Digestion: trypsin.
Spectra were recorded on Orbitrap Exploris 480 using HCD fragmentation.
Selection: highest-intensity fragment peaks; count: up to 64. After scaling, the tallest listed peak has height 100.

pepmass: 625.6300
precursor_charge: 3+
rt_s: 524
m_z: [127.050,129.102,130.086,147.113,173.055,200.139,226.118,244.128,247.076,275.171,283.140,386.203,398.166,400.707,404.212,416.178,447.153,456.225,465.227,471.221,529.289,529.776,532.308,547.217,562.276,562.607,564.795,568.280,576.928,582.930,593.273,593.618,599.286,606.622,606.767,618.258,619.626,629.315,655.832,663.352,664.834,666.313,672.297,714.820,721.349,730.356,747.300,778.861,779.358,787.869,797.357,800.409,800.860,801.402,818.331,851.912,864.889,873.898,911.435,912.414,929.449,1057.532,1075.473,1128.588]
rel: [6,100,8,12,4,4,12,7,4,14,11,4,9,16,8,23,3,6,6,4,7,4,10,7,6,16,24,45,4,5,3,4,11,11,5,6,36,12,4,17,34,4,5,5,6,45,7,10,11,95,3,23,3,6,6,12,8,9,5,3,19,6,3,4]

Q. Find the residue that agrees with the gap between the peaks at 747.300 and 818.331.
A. The gap equals 71.031 and corresponds to alanine (A), which has a residue mass of 71.037.

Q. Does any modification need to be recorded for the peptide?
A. No, none to report.

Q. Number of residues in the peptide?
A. The peptide is 17 residues long.

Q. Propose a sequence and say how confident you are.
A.
1. GDKDMAEAKEHMKEGAK | 99%

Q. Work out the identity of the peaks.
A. 129.10 (y1-H2O+); 130.09 (y1-NH3+); 147.11 (y1+); 173.06 (b2+); 200.14 (y2-H2O+); 244.13 (int DK); 247.08 (int DM); 275.17 (y3+); 283.14 (b3-H2O+); 386.20 (y4-H2O+); 398.17 (b4-H2O+); 400.71 (y7++); 404.21 (y4+); 416.18 (b4+); 447.15 (int DMAE); 456.23 (y8-H2O++); 465.23 (y8++); 532.31 (y5+); 547.22 (b5+); 564.80 (y10++); 568.28 (y15+++); 606.62 (y16+++); 606.77 (b11++); 618.26 (b6+); 619.63 (precursor-H2O+++); 629.32 (y11++); 655.83 (y12-H2O++); 663.35 (y6+); 664.83 (y12++); 672.30 (b12++); 721.35 (y13-H2O++); 730.36 (y13++); 747.30 (b7+); 778.86 (y14-H2O++); 779.36 (y14-NH3++); 787.87 (y14++); 800.41 (y7+); 800.86 (b14++); 818.33 (b8+); 851.91 (y15++); 864.89 (b16++); 911.44 (y8-H2O+); 912.41 (y8-NH3+); 929.45 (y8+); 1075.47 (b10+); 1128.59 (y10+)